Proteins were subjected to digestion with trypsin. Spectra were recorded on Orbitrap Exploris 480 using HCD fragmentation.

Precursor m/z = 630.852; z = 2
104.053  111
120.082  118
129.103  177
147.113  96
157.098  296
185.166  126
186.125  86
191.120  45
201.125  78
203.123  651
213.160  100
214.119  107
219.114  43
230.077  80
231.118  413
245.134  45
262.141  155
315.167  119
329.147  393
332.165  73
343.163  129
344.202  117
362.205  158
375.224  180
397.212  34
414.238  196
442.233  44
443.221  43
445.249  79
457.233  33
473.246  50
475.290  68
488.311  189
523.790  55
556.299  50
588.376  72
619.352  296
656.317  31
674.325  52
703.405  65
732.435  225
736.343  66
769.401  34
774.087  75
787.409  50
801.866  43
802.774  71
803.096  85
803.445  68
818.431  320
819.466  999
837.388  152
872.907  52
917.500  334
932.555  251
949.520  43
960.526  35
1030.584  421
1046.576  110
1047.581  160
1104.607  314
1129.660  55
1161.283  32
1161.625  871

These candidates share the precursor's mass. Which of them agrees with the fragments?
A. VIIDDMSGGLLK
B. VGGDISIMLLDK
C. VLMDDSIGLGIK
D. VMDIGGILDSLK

B
Compare the matched b and y ions: 4 for A, 15 for B, 5 for C and 4 for D.

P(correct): 0.99
Assignments:
* 147.113 = y1
* 262.141 = y2
* 375.224 = y3
* 488.311 = y4
* 619.352 = y5
* 732.435 = y6
* 819.466 = y7
* 932.555 = y8
* 1047.581 = y9
* 1104.607 = y10
* 1161.625 = y11
* 157.098 = b2
* 214.119 = b3
* 329.147 = b4
* 442.233 = b5
* 129.103 = a2
* 186.125 = a3
* 414.238 = a5
* 201.125 = internal IS
* 230.077 = internal GGD
* 245.134 = internal IM
* 332.165 = internal SIM
* 343.163 = internal GGDI
* 445.249 = internal ISIM
* 473.246 = internal MLLD
* 104.053 = Imm-M